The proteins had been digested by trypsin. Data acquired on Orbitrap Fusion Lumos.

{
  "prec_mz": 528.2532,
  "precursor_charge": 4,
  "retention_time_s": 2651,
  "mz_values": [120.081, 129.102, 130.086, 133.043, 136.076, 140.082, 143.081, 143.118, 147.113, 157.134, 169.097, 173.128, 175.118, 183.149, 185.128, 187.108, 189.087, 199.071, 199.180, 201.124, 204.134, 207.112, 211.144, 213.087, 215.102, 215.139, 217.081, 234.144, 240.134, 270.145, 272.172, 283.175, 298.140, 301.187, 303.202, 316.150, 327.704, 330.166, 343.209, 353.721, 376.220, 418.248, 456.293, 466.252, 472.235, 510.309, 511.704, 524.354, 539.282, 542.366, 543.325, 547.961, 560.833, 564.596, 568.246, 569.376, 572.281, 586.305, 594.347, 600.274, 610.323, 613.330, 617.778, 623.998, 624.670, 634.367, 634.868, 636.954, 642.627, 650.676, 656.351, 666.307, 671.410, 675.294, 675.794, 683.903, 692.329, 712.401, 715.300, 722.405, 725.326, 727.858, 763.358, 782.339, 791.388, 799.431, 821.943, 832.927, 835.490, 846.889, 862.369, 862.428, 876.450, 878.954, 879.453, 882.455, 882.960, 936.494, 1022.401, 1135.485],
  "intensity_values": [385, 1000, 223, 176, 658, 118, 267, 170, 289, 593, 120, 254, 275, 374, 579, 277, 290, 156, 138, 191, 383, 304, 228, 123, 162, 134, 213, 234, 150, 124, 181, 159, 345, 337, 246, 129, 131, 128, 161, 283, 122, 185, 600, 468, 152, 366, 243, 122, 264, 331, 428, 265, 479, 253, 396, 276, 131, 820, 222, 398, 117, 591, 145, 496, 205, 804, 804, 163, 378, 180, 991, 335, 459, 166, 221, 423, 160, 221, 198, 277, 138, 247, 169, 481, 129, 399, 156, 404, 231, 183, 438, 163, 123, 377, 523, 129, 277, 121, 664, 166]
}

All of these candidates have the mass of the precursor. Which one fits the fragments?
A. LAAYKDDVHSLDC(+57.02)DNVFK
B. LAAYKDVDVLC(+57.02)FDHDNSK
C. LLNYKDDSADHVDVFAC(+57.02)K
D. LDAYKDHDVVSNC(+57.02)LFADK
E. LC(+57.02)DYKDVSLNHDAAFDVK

Choice B (LAAYKDVDVLC(+57.02)FDHDNSK). b and y ions that find a matching peak: 8 for A, 17 for B, 3 for C, 2 for D and 2 for E.

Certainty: secure, 99%
Fragment ions: 147.113 y1 +K | 234.144 y2 +S | 600.274 y5 +HDN | 715.300 y6 +D | 862.369 y7 +F | 1022.401 y8 +C(+57.02) | 511.704 y8(2+) | 1135.485 y9 +L | 568.246 y9(2+) | 617.778 y10(2+) +V | 675.294 y11(2+) +D | 782.339 y13(2+) +DV | 564.596 y14(3+) +K | 642.627 y16(3+) +AY | 666.307 y17(3+) +A | 185.128 b2 +LA | 876.450 b8 | 129.102 y1-H2O | 130.086 y1-NH3 | 157.134 a2 | 120.081 F immonium | 133.043 C(cam) immonium | 136.076 Y immonium | 675.794 y11(2+)+i